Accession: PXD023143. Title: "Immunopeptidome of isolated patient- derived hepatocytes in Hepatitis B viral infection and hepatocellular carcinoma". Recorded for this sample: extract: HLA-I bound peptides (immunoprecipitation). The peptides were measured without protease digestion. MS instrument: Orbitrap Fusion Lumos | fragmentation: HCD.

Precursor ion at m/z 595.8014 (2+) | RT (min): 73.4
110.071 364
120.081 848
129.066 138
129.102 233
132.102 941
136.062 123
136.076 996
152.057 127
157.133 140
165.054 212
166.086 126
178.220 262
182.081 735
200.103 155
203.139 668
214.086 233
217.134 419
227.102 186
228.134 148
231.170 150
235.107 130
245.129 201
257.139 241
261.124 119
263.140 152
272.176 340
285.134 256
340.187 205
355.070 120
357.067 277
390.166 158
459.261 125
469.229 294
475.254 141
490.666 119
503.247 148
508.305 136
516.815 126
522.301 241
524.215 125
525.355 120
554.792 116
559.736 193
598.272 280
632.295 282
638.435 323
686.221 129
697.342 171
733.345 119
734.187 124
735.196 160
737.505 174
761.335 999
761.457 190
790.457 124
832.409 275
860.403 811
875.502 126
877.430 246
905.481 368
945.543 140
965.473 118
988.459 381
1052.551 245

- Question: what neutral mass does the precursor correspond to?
  Mass (neutral) 1189.588 Da, computed as (m/z − 1.00728) × 2.

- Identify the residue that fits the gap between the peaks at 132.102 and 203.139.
  The difference is 71.037, which corresponds to alanine (A), residue mass 71.037.

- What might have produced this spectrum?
  YPEIEEVQAL, probability 0.99

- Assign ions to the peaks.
  761.335: b6, 136.076: immonium Y, 132.102: y1, 860.403: b7, 203.139: y2, 988.459: b8, 469.229: internal-PEIE, 632.295: b5, 598.272: internal-PEIEE, 832.409: a7, 340.187: internal-PEI, 697.342: internal-PEIEEV, 390.166: b3, 503.247: b4, 475.254: a4, 261.124: b2, 733.345: a6

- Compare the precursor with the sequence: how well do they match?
  The calculated value is m/z 595.8006, and the resulting error is +1.3 ppm.

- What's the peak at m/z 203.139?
  Peak m/z 203.139 -> y2: the last 2 residues (AL), charge 1+.

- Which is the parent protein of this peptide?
  Deoxyuridine 5'-triphosphate nucleotidohydrolase, mitochondrial (DUT, P33316), residues 227 to 236.